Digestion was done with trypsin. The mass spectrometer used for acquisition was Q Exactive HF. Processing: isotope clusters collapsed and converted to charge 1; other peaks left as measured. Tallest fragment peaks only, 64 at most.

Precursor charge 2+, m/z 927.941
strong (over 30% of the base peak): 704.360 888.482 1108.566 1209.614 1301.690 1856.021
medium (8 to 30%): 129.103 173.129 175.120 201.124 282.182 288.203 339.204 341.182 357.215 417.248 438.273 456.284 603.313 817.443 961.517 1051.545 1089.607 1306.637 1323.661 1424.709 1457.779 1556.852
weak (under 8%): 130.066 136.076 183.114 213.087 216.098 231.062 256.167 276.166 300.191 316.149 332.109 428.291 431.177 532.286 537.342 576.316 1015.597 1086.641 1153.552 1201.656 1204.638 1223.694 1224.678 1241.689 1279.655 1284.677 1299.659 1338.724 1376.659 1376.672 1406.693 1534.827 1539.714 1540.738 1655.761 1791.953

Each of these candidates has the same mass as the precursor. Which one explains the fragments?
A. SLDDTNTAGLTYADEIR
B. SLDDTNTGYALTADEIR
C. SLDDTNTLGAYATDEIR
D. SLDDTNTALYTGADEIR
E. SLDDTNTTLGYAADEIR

B, SLDDTNTGYALTADEIR.

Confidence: 0.99
Marked peaks: Y immonium = 136.08 | a2 = 173.13 | y1 = 175.12 | b2-H2O = 183.11 | b2 = 201.12 | TN internal = 216.10 | DD internal = 231.06 | y2 = 288.20 | b3 = 316.15 | DDT internal = 332.11 | ALTA internal = 357.22 | y3 = 417.25 | b4 = 431.18 | y5 = 603.31 | y6 = 704.36 | y7 = 817.44 | y8 = 888.48 | y9 = 1051.55 | y10 = 1108.57 | y11 = 1209.61 | y12-NH3 = 1306.64 | y12 = 1323.66 | y13-H2O = 1406.69 | y13 = 1424.71